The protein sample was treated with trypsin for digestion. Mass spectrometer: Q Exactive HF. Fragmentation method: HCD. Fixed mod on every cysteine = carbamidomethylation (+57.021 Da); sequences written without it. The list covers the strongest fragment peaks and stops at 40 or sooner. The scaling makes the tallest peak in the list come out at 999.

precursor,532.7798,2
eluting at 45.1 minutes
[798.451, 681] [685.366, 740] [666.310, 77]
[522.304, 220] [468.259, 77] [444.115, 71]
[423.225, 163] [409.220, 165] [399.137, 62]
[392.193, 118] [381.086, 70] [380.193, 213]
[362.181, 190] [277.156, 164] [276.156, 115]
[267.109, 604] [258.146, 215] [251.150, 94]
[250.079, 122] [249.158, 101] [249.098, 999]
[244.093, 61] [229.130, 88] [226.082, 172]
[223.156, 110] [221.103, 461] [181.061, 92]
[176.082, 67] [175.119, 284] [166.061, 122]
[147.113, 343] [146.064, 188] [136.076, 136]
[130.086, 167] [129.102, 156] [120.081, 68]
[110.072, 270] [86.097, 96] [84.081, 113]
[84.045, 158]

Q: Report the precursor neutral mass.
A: 1063.545 Da, the result of (m/z minus 1.00728) times 2.

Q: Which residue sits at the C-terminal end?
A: R (arginine).

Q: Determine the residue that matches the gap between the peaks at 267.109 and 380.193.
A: For a gap of 113.084, the match is leucine or isoleucine (L/I), with residue mass 113.084.

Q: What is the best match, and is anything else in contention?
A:
1) EHLYLYAR - 99%

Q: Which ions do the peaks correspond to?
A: 84.045 (immonium E-H2O), 86.097 (immonium L/I), 110.072 (immonium H), 136.076 (immonium Y), 175.119 (y1), 223.156 (internal HL-CO), 229.130 (y2-NH3), 249.098 (b2-H2O), 249.158 (internal LY-CO), 251.150 (internal HL), 267.109 (b2), 277.156 (internal LY), 362.181 (b3-H2O), 380.193 (b3), 392.193 (y3-NH3), 409.220 (y3), 468.259 (y7^2+), 522.304 (y4), 685.366 (y5), 798.451 (y6)